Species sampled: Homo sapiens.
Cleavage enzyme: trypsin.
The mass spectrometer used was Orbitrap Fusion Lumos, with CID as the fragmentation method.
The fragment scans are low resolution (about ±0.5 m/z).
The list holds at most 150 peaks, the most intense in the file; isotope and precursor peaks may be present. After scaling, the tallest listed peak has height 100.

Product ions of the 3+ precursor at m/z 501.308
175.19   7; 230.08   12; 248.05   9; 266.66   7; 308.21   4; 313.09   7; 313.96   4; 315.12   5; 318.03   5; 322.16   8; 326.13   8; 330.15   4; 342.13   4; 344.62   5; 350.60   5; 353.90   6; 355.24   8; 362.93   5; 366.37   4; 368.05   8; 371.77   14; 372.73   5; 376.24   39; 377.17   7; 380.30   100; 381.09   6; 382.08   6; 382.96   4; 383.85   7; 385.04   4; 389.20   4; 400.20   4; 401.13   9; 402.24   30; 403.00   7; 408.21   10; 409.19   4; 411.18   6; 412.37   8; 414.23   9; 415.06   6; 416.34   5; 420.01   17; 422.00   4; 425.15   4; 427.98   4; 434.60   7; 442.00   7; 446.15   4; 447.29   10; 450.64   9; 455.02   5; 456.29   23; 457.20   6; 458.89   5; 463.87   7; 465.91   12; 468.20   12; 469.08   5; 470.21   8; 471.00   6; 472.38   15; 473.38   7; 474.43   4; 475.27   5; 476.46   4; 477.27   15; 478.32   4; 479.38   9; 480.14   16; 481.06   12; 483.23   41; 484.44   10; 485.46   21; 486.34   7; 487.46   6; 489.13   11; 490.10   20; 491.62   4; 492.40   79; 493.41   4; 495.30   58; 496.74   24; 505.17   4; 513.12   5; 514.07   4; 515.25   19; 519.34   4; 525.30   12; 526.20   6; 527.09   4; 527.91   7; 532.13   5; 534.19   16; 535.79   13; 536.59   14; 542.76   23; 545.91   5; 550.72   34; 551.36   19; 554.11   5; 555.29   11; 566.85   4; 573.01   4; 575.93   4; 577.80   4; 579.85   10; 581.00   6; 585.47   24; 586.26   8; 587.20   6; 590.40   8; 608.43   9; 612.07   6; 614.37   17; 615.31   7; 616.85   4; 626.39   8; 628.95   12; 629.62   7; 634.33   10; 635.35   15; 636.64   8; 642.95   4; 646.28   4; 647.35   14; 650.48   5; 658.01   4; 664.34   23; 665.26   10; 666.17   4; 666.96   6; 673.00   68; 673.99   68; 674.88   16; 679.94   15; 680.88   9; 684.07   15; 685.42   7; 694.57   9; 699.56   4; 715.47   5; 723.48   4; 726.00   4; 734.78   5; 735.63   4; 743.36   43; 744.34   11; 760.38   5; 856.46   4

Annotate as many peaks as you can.
175.19 y1, 380.30 y4^2+, 550.72 y7^2+, 608.43 y8^2+, 402.24 b2, 515.25 b3, 614.37 b4, 743.36 b5, 856.46 b6, 664.34 b8^2+, 495.30 precursor-18^3+, 615.31 b4 M+1, 744.34 b5 M+1

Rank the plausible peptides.
* (+229.16)-GDIVELNK(+229.16)R [95%]

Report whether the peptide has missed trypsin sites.
The chain stayed uncut after K8, which makes 1.

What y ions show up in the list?
y1, y4, y7 and y8.

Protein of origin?
Colorectal mutant cancer protein (MCC, P23508), residues 30 to 38.

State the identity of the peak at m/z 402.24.
That peak, m/z 402.24, is b2: the first 2 residues (GD), charge 1+.